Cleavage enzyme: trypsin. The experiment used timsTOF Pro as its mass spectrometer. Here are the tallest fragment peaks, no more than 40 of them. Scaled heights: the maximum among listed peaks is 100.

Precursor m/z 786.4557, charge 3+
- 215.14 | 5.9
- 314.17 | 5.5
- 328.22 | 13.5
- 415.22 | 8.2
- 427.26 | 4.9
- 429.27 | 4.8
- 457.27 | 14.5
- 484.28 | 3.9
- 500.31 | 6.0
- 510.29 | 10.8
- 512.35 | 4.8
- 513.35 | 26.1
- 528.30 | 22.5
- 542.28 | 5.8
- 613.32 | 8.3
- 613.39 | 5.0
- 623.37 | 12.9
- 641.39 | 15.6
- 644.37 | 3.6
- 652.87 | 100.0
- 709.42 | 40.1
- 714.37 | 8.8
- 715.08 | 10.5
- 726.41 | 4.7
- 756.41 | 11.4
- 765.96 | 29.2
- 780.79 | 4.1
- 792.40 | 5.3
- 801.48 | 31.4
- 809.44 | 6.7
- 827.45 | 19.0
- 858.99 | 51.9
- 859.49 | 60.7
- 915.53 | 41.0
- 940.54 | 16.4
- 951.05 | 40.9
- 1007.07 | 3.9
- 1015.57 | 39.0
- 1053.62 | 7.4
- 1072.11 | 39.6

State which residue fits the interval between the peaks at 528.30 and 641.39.
Gap of 113.09 observed, consistent with residue mass 113.08 for leucine or isoleucine (L/I).

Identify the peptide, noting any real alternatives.
TLLEALDAILPPQRPTDKPLR 99%

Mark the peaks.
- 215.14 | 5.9 [b2]
- 314.17 | 5.5 [int. LEA]
- 328.22 | 13.5 [b3]
- 415.22 | 8.2 [?]
- 427.26 | 4.9 [int. LLEA]
- 429.27 | 4.8 [a4]
- 457.27 | 14.5 [b4]
- 484.28 | 3.9 [?]
- 500.31 | 6.0 [a5]
- 510.29 | 10.8 [b5-H2O]
- 512.35 | 4.8 [?]
- 513.35 | 26.1 [y4]
- 528.30 | 22.5 [b5]
- 542.28 | 5.8 [?]
- 613.32 | 8.3 [?]
- 613.39 | 5.0 [a6]
- 623.37 | 12.9 [b6-H2O]
- 641.39 | 15.6 [b6]
- 644.37 | 3.6 [y11-NH3^2]
- 652.87 | 100.0 [y11^2]
- 709.42 | 40.1 [y12^2]
- 714.37 | 8.8 [?]
- 715.08 | 10.5 [y19^3]
- 726.41 | 4.7 [?]
- 756.41 | 11.4 [b7]
- 765.96 | 29.2 [y13^2]
- 780.79 | 4.1 [?]
- 792.40 | 5.3 [?]
- 801.48 | 31.4 [y14^2]
- 809.44 | 6.7 [b8-H2O]
- 827.45 | 19.0 [b8]
- 858.99 | 51.9 [y15^2]
- 859.49 | 60.7 [y15^2+i]
- 915.53 | 41.0 [y16^2]
- 940.54 | 16.4 [b9]
- 951.05 | 40.9 [y17^2]
- 1007.07 | 3.9 [y18-NH3^2]
- 1015.57 | 39.0 [y18^2]
- 1053.62 | 7.4 [b10]
- 1072.11 | 39.6 [y19^2]